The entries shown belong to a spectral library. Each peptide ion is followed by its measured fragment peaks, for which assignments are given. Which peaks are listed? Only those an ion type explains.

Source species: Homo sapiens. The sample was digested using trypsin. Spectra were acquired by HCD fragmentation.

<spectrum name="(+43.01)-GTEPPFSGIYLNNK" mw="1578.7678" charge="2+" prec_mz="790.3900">
<masses>1249.659 129.102 313.114 184.072 1152.611 147.113 228.135 375.198 651.347 136.076 202.083 120.081 908.485 261.156 488.284 342.183 599.318 331.126 625.833 130.087 227.103 821.453 625.334 258.145 1360.682 244.130</masses>
<heights>1000 679 531 524 486 454 350 312 285 274 273 247 247 227 222 211 189 128 121 121 119 113 113 113 97 84</heights>
<ann>"y11" "y1-H2O" "b3-H2O" "b2-H2O" "y10" "y1" "internal LN" "y3" "y5" "Y immonium" "b2" "F immonium" "y8" "y2" "y4" "internal PPF" "internal PPFSGI" "b3" "y11++ isotope" "y1-NH3" "internal EP" "y7" "y11++" "internal SGI" "y12-H2O" "y2-NH3"</ann>
</spectrum>
Confidence: confident, 99%

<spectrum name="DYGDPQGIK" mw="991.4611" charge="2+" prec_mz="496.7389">
<masses>251.103 542.330 714.378 136.076 147.113 279.098 129.103 317.218 226.119 396.223 130.087 283.141 657.360 336.119 260.197 261.088 318.105 445.275</masses>
<heights>1000 485 384 194 94 83 74 71 62 53 43 40 40 26 23 21 13 11</heights>
<ann>"a2" "y5" "y7" "Y immonium" "y1" "b2" "y1-H2O" "y3" "internal PQ" "internal PQGI" "y1-NH3" "internal PQG" "y6" "b3" "y2" "b2-H2O" "b3-H2O" "y4"</ann>
</spectrum>
Confidence: confident, 99%

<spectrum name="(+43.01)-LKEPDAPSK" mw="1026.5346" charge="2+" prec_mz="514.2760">
<masses>129.103 614.315 743.357 331.198 402.235 725.349 240.134 147.113 157.097 130.086 871.454 414.236 396.224 313.187 234.145 397.211 268.166 258.144 436.229 185.092 596.308 517.263 284.125</masses>
<heights>1000 679 325 310 259 179 97 97 87 84 77 68 61 55 53 43 41 37 37 24 24 21 19</heights>
<ann>"a1" "y6" "y7" "y3" "y4" "y7-H2O" "internal KE-H2O" "y1" "b1" "y1-NH3" "y8" "b3" "b3-H2O" "y3-H2O" "y2" "b3-NH3" "b2-NH3" "internal KE" "y8++" "internal PS" "y6-H2O" "y5" "internal PDA"</ann>
</spectrum>
Confidence: confident, 99%

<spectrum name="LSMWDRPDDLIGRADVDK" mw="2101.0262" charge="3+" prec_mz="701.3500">
<masses>147.113 201.124 130.087 173.129 1116.480 361.209 129.103 262.140 760.396 159.092 986.565 1229.551 871.423 314.153 1001.457 994.983 978.468 873.472 742.389 743.367 1101.582 789.366</masses>
<heights>1000 829 797 772 746 632 626 521 455 327 296 293 253 241 238 224 197 185 99 86 83 78</heights>
<ann>"y1" "b2" "y1-NH3" "a2" "b9" "y3" "y1-H2O" "y2" "y7" "W immonium" "y9" "b10" "b15++" "b3-H2O" "b8" "y17++" "b17++" "y8" "y7-H2O" "y7-NH3" "y10" "b6"</ann>
</spectrum>
Confidence: confident, 99%